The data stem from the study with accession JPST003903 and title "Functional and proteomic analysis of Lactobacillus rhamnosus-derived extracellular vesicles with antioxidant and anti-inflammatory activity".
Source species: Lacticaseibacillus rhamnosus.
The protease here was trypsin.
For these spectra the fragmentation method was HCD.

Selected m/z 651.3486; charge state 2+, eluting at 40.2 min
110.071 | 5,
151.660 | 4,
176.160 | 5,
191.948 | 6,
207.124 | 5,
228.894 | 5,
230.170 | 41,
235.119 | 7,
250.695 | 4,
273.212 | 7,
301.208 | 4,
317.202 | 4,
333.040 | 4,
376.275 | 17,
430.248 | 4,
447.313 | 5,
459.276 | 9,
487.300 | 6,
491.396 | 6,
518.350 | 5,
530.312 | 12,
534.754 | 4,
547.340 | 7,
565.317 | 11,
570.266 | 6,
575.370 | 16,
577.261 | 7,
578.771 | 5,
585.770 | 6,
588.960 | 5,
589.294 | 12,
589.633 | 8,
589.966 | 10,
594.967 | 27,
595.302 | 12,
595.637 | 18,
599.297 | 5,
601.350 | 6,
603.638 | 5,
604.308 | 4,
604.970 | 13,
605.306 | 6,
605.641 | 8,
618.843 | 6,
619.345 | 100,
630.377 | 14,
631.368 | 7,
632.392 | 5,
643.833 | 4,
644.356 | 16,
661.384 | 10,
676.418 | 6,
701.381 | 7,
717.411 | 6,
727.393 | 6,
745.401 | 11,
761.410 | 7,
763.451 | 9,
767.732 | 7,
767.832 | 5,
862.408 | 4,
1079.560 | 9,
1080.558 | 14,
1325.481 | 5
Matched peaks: whole tag = 230.170 | a1+ = 273.212 | b1+ = 301.208 | y1+ = 376.275 | b2+ = 430.248 | a3+ = 565.317 | parent-CH4SO++ = 619.345
Possible sequences:
* (tmt)-AEYM(ox)ADK(tmt) (0.90)
Molecular formula: C51[13C]8H94N10[15N]2O18S
Calculated mass: 1300.6739 Da
Precursor error: +6.7 ppm
Intensity explained: 29%
Cleavages seen: 3 of 6
Organism: Lacticaseibacillus rhamnosus
Residues whose order the peaks leave open: Y3-D6